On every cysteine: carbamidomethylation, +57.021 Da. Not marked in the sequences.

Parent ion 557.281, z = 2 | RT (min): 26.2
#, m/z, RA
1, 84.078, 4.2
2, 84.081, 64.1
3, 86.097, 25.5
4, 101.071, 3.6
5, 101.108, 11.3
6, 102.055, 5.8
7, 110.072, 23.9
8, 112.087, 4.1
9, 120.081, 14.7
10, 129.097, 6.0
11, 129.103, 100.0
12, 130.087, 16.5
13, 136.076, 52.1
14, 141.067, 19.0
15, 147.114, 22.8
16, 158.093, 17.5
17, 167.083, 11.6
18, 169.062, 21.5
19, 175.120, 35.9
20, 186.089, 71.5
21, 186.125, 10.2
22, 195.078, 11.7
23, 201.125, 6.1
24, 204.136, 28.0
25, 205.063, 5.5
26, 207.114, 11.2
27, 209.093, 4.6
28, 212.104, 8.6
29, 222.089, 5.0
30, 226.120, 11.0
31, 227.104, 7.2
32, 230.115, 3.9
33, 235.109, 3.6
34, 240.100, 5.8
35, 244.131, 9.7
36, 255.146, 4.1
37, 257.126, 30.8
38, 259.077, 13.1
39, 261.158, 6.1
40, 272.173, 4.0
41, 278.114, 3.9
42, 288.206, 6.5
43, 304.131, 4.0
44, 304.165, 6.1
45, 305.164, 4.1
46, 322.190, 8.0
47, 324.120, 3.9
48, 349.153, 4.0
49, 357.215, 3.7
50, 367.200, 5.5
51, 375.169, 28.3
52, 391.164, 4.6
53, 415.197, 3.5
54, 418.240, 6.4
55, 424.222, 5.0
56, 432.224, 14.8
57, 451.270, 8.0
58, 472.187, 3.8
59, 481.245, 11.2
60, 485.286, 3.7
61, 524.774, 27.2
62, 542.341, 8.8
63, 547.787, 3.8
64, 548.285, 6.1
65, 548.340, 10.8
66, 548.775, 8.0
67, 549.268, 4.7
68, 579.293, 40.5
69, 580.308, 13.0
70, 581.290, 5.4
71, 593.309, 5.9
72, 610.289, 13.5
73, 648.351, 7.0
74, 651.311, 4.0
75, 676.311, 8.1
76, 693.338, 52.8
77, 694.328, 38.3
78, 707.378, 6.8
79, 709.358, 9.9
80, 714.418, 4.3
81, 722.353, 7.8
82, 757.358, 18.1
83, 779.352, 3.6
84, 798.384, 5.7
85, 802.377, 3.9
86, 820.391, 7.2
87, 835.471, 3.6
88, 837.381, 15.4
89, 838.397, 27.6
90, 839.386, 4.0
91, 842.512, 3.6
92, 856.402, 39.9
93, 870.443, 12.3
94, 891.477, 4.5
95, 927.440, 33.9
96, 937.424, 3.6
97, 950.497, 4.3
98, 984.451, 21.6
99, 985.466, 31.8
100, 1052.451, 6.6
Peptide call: KDIFEGGYGK
Estimated confidence: 0.99
Formula: C51H76N12O16; Bond coverage: 9 of 9; Residues whose order the peaks leave open: none
Interpreted peaks: 129.10 (y1-H2O), 84.08 (Imm-K-NH3), 136.08 (Imm-Y), 985.47 (y9), 204.14 (y2), 86.10 (Imm-L/I), 147.11 (y1), 757.36 (y7), 130.09 (y1-NH3), 120.08 (Imm-F), 610.29 (y6), 870.44 (y8), 101.11 (a1), 481.25 (y5), 226.12 (b2-H2O), 186.13 (y2-H2O), 244.13 (b2), 548.78 (p-NH3 2+), 227.10 (b2-NH3), 548.29 (p-H2O 2+), 102.06 (Imm-E), 367.20 (y3), 424.22 (y4), 391.16 (internal FEGG), 278.11 (internal GGY), 357.22 (b3)
Likely co-fragmented peptide: ANAYNFQER/2 at m/z 556.76, with 175.12 (y1), 186.09 (b2), 257.13 (b3), 304.17 (y2), 432.22 (y3), 579.29 (y4), 693.34 (y5), 856.40 (y6), 927.44 (y7)

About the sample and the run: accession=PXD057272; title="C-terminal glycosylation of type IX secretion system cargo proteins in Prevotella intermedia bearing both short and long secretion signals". Material from Prevotella intermedia ATCC 25611 = DSM 20706 was analysed. Experimental condition: strain: ATCC 25611; medium: brain-heart infusion and tryptic soy broth with hemin, vitamin K and cysteine; time: 24 h growth. The protease here was trypsin. Instrument: Orbitrap Fusion Lumos.